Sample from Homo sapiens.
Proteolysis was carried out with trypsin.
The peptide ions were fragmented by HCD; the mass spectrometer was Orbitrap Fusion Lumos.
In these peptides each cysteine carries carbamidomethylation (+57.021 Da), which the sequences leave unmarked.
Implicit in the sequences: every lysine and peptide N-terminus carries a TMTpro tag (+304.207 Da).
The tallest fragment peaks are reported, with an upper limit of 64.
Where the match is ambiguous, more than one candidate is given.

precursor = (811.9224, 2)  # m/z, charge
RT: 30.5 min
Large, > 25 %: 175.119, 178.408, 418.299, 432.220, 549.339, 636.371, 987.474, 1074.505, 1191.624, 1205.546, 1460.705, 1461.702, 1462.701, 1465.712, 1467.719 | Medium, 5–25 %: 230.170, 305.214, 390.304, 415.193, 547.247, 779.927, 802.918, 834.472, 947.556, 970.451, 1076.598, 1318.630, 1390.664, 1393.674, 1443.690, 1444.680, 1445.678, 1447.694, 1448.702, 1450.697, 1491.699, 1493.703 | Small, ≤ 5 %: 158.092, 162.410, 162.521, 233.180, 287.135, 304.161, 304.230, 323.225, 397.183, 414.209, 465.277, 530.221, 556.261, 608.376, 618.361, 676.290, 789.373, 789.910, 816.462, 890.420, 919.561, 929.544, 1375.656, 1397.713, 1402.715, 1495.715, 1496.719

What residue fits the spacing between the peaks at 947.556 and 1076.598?
For a gap of 129.042, the match is glutamate (E), with residue mass 129.043.

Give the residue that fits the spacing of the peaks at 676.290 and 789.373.
With a residue mass of 113.084, leucine or isoleucine (L/I) matches the gap of 113.083.

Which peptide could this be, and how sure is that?
LMSPTLEDQER
Reliability: very high

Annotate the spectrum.
158.092: y1-NH3
175.119: y1
287.135: y2-NH3
304.161: y2
305.214: tag ion
390.304: a1
414.209: y3-H2O
415.193: y3-NH3
418.299: b1
432.220: y3
530.221: y4-NH3
547.247: y4
549.339: b2
556.261: internal PTLED
608.376: a3
618.361: b3-H2O
636.371: b3
676.290: y5
789.373: y6
802.918: parent-H2O 2+
816.462: b5-H2O
834.472: b5
890.420: y7
919.561: a6
929.544: b6-H2O
947.556: b6
970.451: y8-NH3
987.474: y8
1074.505: y9
1076.598: b7
1191.624: b8
1205.546: y10

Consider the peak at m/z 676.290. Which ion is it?
The m/z 676.290 peak is y5, meaning the last 5 residues (EDQER), charge 1+.

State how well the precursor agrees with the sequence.
The calculated m/z is 811.9226, so the error is -0.2 ppm.